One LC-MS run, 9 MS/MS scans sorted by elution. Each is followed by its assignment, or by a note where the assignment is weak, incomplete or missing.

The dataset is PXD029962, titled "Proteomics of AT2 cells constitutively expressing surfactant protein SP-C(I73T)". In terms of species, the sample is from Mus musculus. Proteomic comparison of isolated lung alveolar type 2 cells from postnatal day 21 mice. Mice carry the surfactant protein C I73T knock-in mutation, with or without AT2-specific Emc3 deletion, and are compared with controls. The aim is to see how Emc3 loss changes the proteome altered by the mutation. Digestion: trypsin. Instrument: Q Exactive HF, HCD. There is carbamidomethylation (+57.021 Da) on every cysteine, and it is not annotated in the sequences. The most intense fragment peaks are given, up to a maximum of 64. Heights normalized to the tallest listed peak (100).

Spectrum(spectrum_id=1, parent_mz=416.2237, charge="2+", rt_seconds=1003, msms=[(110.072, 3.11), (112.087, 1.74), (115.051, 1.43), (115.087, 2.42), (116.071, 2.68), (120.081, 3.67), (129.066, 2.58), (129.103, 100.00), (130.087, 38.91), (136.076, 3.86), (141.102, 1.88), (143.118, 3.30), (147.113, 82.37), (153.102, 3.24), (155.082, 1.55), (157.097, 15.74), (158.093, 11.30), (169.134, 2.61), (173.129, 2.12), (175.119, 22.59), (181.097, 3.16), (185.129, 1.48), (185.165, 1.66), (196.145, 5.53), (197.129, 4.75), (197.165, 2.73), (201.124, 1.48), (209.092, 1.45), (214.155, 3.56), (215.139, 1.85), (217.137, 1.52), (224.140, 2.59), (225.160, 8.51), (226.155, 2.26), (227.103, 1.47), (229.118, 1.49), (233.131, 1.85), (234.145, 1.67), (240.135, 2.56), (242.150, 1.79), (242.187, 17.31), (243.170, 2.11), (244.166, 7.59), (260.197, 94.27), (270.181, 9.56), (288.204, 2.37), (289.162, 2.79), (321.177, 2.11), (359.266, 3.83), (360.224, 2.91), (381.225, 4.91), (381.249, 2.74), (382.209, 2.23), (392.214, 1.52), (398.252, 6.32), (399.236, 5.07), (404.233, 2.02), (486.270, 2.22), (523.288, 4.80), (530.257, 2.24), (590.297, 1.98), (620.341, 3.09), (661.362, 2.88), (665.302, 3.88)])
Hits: no peptide assigned

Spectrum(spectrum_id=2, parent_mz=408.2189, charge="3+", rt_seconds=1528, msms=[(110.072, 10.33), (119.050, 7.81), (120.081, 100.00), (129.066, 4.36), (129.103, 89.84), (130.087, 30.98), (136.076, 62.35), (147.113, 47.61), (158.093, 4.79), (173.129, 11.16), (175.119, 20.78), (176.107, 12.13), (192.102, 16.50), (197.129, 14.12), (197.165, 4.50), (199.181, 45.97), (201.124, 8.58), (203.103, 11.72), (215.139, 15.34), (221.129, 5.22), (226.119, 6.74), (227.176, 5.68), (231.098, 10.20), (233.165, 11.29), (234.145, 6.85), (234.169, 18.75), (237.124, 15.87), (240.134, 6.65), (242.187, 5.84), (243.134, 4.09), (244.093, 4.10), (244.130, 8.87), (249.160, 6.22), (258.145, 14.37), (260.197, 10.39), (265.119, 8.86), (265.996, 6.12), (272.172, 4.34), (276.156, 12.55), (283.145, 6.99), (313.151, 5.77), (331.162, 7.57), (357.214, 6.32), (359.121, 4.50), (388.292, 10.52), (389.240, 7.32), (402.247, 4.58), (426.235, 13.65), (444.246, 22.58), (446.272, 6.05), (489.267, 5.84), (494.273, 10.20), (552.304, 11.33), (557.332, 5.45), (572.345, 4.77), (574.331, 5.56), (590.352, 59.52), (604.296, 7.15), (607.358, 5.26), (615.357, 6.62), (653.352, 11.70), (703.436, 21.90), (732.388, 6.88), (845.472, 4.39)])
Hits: {"KDDEKLTAFR": 0.65, "SLKLDDQFEK": 0.15, "none of these": 0.20}
Different peptides fit this precursor.
Assigned peaks, taking the likeliest candidate: 120.08 immonium F, 158.09 y1-NH3+, 175.12 y1+, 226.12 b2-H2O+, 244.13 b2+, 331.16 a3+, 494.27 y4+, 607.36 y5+

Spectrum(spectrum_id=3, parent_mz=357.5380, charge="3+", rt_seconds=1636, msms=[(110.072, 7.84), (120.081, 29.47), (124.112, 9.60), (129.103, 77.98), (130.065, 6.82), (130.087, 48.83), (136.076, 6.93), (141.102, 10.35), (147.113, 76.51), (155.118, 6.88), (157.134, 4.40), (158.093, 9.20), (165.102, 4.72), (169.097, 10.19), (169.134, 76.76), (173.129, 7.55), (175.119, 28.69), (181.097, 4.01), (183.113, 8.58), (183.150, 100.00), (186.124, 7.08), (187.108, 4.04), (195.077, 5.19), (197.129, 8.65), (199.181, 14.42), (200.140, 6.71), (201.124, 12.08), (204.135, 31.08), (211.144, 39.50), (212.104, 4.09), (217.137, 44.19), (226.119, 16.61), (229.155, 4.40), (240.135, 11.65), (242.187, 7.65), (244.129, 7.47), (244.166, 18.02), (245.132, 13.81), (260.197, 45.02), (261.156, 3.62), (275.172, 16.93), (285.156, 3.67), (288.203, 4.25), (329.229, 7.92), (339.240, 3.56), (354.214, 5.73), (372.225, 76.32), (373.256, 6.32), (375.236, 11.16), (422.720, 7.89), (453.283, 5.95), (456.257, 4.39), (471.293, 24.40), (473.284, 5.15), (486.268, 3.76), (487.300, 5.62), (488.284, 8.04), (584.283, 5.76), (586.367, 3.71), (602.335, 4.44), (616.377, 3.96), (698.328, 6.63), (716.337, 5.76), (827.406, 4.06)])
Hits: not identified

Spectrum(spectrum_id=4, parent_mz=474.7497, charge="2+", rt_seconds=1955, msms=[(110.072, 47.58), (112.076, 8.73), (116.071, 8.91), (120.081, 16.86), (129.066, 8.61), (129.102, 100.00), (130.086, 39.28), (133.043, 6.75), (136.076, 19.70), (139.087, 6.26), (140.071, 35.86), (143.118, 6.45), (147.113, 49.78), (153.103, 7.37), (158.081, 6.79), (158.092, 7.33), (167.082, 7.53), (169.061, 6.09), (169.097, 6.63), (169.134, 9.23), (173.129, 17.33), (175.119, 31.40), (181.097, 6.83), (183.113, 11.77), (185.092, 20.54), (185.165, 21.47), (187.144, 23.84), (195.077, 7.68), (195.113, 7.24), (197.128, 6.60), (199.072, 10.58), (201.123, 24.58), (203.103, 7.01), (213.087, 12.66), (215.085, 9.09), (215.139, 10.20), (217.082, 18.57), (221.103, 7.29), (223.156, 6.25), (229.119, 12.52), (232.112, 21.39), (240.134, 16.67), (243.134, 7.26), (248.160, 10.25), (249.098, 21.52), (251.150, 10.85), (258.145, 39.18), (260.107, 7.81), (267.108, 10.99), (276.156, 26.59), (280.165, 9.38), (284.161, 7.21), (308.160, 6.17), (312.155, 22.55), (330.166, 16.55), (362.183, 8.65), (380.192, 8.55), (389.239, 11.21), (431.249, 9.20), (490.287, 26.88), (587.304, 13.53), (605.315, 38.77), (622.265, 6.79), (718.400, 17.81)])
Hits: {"ETLDTLEK": 0.98}
Modified residues: none | Error: +3.9 ppm | Protein: Nardilysin (Nrdc, Q8BHG1) | Taxon: Mus musculus | Order not shown by the fragments: E1-T2
Assigned peaks: 129.10 y1-H2O+, 130.09 y1-NH3+, 147.11 y1+, 203.10 a2+, 213.09 b2-H2O+, 258.15 y2-H2O+, 276.16 y2+, 312.16 internal TLD-H2O, 330.17 internal TLD, 389.24 y3+, 490.29 y4+, 587.30 y5-H2O+, 605.32 y5+, 718.40 y6+

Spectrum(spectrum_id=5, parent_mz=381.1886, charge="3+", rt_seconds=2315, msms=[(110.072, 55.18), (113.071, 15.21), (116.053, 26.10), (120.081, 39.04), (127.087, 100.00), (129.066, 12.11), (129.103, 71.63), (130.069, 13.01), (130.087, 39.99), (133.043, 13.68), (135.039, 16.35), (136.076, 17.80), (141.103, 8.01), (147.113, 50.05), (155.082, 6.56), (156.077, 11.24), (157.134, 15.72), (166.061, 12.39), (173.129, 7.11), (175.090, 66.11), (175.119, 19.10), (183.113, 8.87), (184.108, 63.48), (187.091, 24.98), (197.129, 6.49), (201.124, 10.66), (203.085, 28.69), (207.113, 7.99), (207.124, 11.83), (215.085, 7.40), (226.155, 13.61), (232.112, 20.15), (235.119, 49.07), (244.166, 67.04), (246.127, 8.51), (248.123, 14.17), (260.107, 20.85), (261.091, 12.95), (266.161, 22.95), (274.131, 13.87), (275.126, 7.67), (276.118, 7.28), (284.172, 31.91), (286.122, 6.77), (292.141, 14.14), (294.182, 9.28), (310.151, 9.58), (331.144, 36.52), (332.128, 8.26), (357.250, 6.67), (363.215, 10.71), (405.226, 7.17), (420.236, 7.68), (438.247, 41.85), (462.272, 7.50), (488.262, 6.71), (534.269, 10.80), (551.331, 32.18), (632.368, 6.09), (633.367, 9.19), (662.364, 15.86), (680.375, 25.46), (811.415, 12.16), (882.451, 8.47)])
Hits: none found

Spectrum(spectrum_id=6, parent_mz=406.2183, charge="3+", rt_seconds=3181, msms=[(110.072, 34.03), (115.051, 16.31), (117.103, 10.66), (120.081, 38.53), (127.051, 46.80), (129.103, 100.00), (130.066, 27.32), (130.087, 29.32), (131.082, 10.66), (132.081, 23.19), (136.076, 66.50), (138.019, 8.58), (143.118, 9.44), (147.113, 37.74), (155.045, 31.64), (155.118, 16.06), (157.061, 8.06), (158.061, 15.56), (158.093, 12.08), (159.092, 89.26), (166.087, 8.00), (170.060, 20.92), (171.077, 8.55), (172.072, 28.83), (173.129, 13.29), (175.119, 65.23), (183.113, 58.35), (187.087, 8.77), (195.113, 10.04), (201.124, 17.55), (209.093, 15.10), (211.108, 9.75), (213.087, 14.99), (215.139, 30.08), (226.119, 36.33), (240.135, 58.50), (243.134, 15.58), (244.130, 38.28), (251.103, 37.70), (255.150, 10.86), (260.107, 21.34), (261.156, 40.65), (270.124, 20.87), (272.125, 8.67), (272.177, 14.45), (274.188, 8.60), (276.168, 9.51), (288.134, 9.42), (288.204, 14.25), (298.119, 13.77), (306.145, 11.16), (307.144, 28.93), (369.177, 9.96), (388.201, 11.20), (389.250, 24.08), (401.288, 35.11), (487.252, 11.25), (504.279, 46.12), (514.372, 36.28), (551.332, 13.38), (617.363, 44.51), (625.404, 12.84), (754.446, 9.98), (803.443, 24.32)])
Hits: {"GNLEWLDKNK": 0.98}
Modified residues: none | Error: +6.8 ppm | Protein: Vacuolar protein-sorting-associated protein 25 (Vps25, Q9CQ80) | Taxon: Mus musculus | Order not shown by the fragments: G1-N2, L3-E4
Assigned peaks: 129.10 y1-H2O+, 130.09 y1-NH3+, 131.08 y2++, 147.11 y1+, 155.05 b2-NH3+, 159.09 immonium W, 172.07 b2+, 244.13 y2-NH3+, 261.16 y2+, 389.25 y3+, 487.25 y4-NH3+, 504.28 y4+, 617.36 y5+, 803.44 y6+

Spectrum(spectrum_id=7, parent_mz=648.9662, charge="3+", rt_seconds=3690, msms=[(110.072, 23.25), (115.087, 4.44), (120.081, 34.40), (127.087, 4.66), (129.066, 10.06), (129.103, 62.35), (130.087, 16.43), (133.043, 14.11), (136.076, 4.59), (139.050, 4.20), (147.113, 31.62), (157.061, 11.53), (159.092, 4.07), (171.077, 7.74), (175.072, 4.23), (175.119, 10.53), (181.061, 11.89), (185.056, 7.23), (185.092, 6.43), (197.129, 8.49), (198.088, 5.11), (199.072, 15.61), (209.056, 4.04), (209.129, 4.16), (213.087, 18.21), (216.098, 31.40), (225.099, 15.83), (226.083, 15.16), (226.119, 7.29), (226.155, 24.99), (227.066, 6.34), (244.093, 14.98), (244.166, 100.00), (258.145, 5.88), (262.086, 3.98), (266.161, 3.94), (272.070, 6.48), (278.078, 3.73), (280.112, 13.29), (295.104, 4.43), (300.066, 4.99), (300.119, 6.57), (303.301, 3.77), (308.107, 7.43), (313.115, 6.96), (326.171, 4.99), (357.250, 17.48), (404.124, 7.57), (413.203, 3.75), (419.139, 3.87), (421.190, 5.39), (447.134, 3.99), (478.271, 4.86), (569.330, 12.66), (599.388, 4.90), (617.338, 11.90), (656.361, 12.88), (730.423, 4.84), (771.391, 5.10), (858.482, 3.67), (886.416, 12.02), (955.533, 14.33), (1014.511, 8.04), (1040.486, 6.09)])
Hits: no confident match

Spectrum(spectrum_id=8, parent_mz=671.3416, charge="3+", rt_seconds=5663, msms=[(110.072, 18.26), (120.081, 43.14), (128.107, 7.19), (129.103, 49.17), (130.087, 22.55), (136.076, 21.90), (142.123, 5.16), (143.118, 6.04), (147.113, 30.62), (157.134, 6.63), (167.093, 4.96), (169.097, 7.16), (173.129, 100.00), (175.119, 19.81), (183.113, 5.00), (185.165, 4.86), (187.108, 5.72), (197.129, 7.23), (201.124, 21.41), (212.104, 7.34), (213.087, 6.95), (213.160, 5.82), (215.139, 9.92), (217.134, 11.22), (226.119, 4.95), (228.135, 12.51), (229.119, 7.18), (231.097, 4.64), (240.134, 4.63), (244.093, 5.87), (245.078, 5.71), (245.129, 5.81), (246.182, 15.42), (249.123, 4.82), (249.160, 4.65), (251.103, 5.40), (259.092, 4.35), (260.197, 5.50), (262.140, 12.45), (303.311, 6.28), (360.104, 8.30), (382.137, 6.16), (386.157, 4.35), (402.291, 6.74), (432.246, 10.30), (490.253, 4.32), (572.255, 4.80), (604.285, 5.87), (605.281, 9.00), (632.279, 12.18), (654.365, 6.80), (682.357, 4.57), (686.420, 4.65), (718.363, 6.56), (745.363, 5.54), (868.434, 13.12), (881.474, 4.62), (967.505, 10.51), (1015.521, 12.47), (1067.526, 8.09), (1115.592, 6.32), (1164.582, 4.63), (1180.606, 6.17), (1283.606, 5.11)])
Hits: {"SLLDEHHISYVIDEDVK": 0.98}
Modified residues: none | Error: +6.5 ppm | Protein: Cytospin-A (Specc1l, Q2KN98) | Taxon: Mus musculus | Order not shown by the fragments: S1-L2, L3-H7, S9-V11, E14-D15
Assigned peaks: 110.07 immonium H, 129.10 y1-H2O+, 130.09 y1-NH3+, 136.08 immonium Y, 147.11 y1+, 173.13 a2+, 183.11 b2-H2O+, 201.12 b2+, 246.18 y2+, 360.10 internal DED, 382.14 internal DEH, 490.25 y4+, 605.28 y5+, 718.36 y6+, 1067.53 y9+, 1180.61 y10+

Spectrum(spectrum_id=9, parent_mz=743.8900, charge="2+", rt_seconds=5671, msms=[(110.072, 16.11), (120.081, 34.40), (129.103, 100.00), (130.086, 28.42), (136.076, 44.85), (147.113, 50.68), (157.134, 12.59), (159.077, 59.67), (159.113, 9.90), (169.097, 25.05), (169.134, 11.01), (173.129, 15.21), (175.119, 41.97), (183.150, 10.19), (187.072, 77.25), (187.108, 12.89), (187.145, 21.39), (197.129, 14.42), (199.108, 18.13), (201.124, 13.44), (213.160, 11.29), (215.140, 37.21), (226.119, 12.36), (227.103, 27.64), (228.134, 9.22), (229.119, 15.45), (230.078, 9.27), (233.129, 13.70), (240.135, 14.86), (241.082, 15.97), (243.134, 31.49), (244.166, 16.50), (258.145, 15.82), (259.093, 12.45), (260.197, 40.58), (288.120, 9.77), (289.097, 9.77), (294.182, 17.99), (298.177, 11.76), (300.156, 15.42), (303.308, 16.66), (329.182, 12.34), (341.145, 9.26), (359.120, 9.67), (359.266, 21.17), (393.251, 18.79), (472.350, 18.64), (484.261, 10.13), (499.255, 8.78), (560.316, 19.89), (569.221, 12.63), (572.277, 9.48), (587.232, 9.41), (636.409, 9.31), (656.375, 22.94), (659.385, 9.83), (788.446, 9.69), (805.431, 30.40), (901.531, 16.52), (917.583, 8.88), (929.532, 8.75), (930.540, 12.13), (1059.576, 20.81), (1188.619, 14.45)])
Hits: unknown